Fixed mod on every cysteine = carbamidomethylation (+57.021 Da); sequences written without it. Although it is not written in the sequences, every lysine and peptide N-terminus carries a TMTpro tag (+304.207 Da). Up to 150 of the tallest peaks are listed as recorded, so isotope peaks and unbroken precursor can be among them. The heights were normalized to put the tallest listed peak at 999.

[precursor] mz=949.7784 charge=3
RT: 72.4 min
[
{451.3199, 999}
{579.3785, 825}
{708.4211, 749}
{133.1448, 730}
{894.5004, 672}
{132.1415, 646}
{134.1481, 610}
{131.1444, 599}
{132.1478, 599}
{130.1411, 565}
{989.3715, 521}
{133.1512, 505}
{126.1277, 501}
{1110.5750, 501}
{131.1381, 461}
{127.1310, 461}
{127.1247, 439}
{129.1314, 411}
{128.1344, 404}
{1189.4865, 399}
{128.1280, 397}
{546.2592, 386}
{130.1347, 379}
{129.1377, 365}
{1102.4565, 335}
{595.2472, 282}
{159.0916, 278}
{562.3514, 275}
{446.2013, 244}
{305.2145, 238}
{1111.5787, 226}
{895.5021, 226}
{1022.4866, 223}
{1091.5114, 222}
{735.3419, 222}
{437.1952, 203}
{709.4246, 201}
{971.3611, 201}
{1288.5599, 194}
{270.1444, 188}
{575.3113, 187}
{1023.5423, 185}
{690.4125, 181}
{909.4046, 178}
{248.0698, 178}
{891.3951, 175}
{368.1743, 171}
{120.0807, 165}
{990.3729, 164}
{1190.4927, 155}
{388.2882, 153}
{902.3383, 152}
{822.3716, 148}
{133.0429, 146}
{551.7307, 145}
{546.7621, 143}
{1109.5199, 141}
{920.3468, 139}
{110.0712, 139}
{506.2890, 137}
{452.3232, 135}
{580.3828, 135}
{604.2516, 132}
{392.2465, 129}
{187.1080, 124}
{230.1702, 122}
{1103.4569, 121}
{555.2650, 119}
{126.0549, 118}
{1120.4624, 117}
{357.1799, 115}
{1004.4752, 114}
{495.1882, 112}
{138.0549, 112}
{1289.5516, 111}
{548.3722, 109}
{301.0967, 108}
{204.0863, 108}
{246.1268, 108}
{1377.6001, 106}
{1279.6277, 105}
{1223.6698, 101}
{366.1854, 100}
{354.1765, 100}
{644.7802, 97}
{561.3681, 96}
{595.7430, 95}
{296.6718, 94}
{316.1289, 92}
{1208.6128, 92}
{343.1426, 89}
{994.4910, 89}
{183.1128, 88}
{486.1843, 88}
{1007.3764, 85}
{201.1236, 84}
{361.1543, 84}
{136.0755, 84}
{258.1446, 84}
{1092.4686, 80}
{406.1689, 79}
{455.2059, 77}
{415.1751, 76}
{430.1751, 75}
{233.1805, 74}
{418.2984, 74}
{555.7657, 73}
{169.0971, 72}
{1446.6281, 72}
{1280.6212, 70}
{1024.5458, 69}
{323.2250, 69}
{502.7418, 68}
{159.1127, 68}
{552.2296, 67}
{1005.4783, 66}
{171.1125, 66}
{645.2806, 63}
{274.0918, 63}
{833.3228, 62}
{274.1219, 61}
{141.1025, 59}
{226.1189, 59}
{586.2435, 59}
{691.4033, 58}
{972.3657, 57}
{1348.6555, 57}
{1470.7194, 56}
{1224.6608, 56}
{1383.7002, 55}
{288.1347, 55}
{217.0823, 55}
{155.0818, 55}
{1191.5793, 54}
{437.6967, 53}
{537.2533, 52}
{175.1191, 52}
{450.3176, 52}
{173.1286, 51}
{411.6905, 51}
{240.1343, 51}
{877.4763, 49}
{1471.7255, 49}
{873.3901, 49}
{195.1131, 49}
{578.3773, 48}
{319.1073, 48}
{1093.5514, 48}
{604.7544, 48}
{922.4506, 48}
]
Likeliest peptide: SNS(+79.97)CSSISVASCISEWEQK - 99%
Modified residues: phosphorylation on S3
Elemental formula: C103[13C]14H190N27[15N]4O44PS2
Calculated mass: 2846.3113 Da
Precursor error: +0.7 ppm
Backbone bonds with an ion: 15 of 18
Source protein: Kinesin-like protein KIF23 (KIF23, Q02241)
Annotation: 451.3199: y(1); 579.3785: y(2); 708.4211: y(3); 894.5004: y(4); 1023.5423: y(5); 1110.5750: y(6); 1223.6698: y(7); 1383.7002: y(8); 1470.7194: y(9); 392.2465: b(1); 506.2890: b(2); 833.3228: b(4); 920.3468: b(5); 1007.3764: b(6); 1120.4624: b(7); 1377.6001: b(10); 561.3681: y(2)-H2O; 562.3514: y(2)-NH3; 690.4125: y(3)-H2O; 877.4763: y(4)-NH3; 1093.5514: y(6)-NH3; 575.3113: b(3)-H3PO4; 735.3419: b(4)-H3PO4; 822.3716: b(5)-H3PO4; 902.3383: b(5)-H2O; 909.4046: b(6)-H3PO4; 989.3715: b(6)-H2O; 1022.4866: b(7)-H3PO4; 1102.4565: b(7)-H2O; 1109.5199: b(8)-H3PO4; 1189.4865: b(8)-H2O; 1288.5599: b(9)-H2O; 1279.6277: b(10)-H3PO4; 1446.6281: b(11)-H2O; 1092.4686: a(7); 159.1127: internal-SV-CO; 169.0971: internal-SV-H2O; 171.1125: internal-VA; 173.1286: internal-SI-CO; 183.1128: internal-SI-H2O; 187.1080: internal-SV; 201.1236: internal-SI; 217.0823: internal-SE; 240.1343: internal-SVA-H2O; 246.1268: internal-CI-CO; 248.0698: internal-CS; 258.1446: internal-SVA; 274.1219: internal-CI; 288.1347: internal-EW-CO; 301.0967: internal-ASC-H2O; 316.1289: internal-EW; 319.1073: internal-ASC; 343.1426: internal-SCI-H2O; 361.1543: internal-SCI; 133.0429: immonium C(cam); 159.0916: immonium W; 305.2145: intact tag; 126.1277: tag reporter; 127.1247: tag reporter; 127.1310: tag reporter; 128.1280: tag reporter; 128.1344: tag reporter; 129.1314: tag reporter; 129.1377: tag reporter; 130.1347: tag reporter; 130.1411: tag reporter; 131.1381: tag reporter; 131.1444: tag reporter; 132.1415: tag reporter; 132.1478: tag reporter; 133.1448: tag reporter; 133.1512: tag reporter; 134.1481: tag reporter; 452.3232: y(1) M+1; 580.3828: y(2) M+1; 709.4246: y(3) M+1; 895.5021: y(4) M+1; 990.3729: b(6)-H2O M+1; 1024.5458: y(5) M+1; 1103.4569: b(7)-H2O M+1; 1111.5787: y(6) M+1; 1190.4927: b(8)-H2O M+1; 1280.6212: b(10)-H3PO4 M+1; 1471.7255: y(9) M+1

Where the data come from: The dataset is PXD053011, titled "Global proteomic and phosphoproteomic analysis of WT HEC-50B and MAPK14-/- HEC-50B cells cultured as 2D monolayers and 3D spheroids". The origin of the sample is Homo sapiens. Experimental condition: strain: HEC-50B; material: cells; time: 12 days culture; extract: phosphopeptides (Fe-NTA enrichment); mixed conditions: wild type and MAPK14 knockout, 2D monolayer and 3D spheroid; fraction: 4. Protein cleavage by trypsin. Recorded with HCD fragmentation (instrument: Orbitrap Exploris 480).